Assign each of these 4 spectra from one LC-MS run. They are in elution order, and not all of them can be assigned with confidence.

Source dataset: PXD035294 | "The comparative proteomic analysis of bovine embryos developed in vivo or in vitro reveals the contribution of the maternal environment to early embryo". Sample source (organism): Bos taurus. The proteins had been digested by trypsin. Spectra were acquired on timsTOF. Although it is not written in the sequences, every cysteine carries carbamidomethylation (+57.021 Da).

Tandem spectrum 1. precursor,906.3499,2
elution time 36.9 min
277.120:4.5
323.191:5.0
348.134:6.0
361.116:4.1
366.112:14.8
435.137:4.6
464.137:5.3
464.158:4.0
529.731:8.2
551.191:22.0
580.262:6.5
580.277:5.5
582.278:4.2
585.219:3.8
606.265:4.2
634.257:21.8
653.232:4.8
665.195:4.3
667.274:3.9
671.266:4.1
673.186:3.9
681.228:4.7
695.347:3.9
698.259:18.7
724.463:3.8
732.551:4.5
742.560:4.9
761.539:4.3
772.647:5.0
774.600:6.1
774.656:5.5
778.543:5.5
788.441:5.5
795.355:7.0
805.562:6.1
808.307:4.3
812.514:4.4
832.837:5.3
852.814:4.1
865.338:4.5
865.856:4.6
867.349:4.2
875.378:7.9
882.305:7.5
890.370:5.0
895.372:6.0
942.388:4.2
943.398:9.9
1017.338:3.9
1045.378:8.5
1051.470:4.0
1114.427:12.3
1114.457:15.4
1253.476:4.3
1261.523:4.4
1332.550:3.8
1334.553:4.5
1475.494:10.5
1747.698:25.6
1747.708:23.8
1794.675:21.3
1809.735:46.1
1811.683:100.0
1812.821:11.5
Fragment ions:
  366.112 b3
  551.191 b5
  580.277 y4
  681.228 b6-17
  698.259 b6
  795.355 y6
  942.388 y7
  1017.338 b9
  1114.457 y9
  1261.523 y10
  1332.550 y11
  1811.683 parent
Candidate: MAM[Dioxidation]NAFGDM[Oxidation]TNEEFR (45%); alternatively M[Dioxidation]AMNAFGDM[Oxidation]TNEEFR (40%)
Same sequence; the site is what is uncertain.
Measured neutral mass: 1810.685 Da

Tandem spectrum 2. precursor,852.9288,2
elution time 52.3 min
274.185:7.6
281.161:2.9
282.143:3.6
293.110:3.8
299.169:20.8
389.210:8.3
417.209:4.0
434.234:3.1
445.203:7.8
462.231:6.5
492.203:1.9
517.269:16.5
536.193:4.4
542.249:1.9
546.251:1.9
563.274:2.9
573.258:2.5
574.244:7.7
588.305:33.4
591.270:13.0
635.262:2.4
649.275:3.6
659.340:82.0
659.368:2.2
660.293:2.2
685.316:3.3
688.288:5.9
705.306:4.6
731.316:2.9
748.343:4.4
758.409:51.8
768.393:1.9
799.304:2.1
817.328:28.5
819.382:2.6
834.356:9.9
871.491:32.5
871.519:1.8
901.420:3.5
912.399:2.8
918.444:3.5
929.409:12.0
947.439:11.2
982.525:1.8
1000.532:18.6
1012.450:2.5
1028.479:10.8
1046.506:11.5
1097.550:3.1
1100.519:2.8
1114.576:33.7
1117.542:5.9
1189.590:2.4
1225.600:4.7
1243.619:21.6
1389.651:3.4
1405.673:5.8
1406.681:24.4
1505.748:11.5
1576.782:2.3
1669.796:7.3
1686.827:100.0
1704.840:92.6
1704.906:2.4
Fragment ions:
  274.185 y2
  281.161 b3-18
  282.143 b3-17
  293.110 internal YE
  299.169 b3
  389.210 y3
  434.234 a4
  445.203 b4-17
  462.231 b4
  517.269 y4
  536.193 internal YENE
  563.274 a5
  573.258 b5-18
  574.244 b5-17
  588.305 y5
  591.270 b5
  659.340 y6
  688.288 b6-17
  758.409 y7
  817.328 b7-17
  834.356 b7
  871.491 y8
  947.439 b8
  982.525 y9-18
  1000.532 y9
  1046.506 b9
  1097.550 y10-17
  1100.519 b10-17
  1114.576 y10
  1117.542 b10
  1225.600 y11-18
  1243.619 y11
  1389.651 y12-17
  1406.681 y12
  1505.748 y13
  1576.782 y14
  1704.840 parent
Candidate: QAVYENELVAAQDVR (75%); alternatively another sequence or form (25%)
Measured neutral mass: 1703.843 Da

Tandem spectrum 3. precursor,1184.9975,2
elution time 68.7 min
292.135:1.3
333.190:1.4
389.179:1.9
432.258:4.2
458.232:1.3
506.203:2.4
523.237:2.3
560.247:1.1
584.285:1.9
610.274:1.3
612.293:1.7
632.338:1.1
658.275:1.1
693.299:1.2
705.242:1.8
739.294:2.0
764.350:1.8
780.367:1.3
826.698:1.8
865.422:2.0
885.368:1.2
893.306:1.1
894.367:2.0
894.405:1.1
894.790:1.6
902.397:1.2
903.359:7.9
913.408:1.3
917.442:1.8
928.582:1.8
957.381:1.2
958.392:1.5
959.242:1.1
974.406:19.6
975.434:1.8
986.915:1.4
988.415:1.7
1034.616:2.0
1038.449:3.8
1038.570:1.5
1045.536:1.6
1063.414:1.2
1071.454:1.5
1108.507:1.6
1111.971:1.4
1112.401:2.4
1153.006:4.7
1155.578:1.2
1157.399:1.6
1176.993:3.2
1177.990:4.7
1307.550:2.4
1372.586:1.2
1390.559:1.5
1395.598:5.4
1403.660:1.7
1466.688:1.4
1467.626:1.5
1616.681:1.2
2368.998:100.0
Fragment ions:
  333.190 y2
  432.258 y3
  632.338 y5
  885.368 b7-18
  894.405 y7
  903.359 b7
  957.381 b8-17
  974.406 b8
  1071.454 b9
  1153.006 parent-64(2+)
  1395.598 y12
  2368.998 parent
Candidate: FMVQSM[Dioxidation]FAPTDTSDM[Oxidation]EAVWK (25%); alternatively FM[Dioxidation]VQSMFAPTDTSDM[Oxidation]EAVWK (15%); alternatively another sequence or form (60%)
Same sequence; the site is what is uncertain.
Measured neutral mass: 2367.980 Da

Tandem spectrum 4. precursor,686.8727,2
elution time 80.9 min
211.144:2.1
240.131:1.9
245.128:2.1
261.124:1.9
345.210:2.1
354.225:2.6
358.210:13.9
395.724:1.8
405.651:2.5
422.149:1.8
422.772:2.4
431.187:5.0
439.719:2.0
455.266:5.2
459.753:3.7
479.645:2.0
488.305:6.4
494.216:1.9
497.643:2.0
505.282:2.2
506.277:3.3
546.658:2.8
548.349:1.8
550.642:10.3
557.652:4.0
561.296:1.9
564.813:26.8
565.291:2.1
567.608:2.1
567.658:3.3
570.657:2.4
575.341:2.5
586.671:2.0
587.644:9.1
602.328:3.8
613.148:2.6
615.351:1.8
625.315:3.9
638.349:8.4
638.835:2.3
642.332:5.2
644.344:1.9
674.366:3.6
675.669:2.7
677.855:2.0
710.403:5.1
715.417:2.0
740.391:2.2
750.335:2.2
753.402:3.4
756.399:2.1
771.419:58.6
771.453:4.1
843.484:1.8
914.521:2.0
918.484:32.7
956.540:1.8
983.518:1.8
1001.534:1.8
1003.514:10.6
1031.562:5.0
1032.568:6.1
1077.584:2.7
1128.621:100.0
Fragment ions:
  211.144 internal PL
  245.128 b2
  358.210 internal FPL
  431.187 internal FPGE
  455.266 b4
  459.753 y8(2+)
  488.305 y4
  564.813 y10(2+)
  602.328 b5
  625.315 internal PGEVLE
  638.349 y11(2+)
  674.366 y6
  753.402 y7-18
  756.399 b7
  771.419 y7
  918.484 y8
  1031.562 y9
  1032.568 y9+i
  1128.621 y10
Candidate: PFPLFPGEVLEK (99%)
Modified residues: none | Error: -9.5 ppm | Share of listed intensity explained: 69% | From protein: Major vault protein (MVP, Q3SYU9) | Measured neutral mass: 1371.731 Da | Cleavage: one end was not made by the enzyme